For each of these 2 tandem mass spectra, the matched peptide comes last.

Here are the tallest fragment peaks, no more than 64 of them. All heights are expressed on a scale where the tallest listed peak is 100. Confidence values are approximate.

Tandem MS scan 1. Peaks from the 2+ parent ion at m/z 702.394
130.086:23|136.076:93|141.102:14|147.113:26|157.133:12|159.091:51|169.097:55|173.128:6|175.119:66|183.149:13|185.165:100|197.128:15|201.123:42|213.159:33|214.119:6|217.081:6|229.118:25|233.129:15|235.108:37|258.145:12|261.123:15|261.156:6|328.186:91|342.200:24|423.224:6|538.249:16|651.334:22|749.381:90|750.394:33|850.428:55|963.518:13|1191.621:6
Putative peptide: VIDLLTPYVQ(deam)GGK - fairly confident
Formula: C65H106N14O20; Precursor neutral mass: 1402.773 Da
Assignments: 147.113: y1 | 261.156: y3 | 749.381: y7 | 850.428: y8 | 963.518: y9 | 1191.621: y11 | 213.159: b2 | 328.186: b3 | 130.086: y1-NH3 | 185.165: a2 | 201.123: int ID-CO | 229.118: int ID | 233.129: int PY-CO | 261.123: int PY | 342.200: int IDL | 136.076: Imm-Y

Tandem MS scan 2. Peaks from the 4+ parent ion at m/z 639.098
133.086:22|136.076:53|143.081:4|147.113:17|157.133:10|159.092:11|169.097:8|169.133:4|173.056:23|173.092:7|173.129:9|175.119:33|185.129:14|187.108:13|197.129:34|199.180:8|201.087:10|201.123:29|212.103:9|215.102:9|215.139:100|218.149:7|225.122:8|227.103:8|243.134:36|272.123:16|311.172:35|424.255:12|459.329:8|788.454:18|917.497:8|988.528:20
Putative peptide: ELVDGAPNVIKEGVAAAEAEELKAK picked at isotope +2 - fairly confident
Formula: C111H187N29O39; Precursor neutral mass: 2552.363 Da (M+2 peak)
Assignments: 147.113: y1 | 218.149: y2 | 459.329: y4 | 788.454: y7 | 917.497: y8 | 988.528: y9 | 243.134: b2 | 201.123: y2-NH3 | 225.122: b2-H2O | 215.139: a2 | 143.081: int AA | 169.097: int AP | 173.056: int DG | 173.092: int AE-CO | 187.108: int VD-CO | 201.087: int AE | 212.103: int PN | 215.102: int VD | 272.123: int VDG | 311.172: int PNV | 424.255: int PNVI

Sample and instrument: Protein digestion was performed with trypsin. MS instrument: Q Exactive.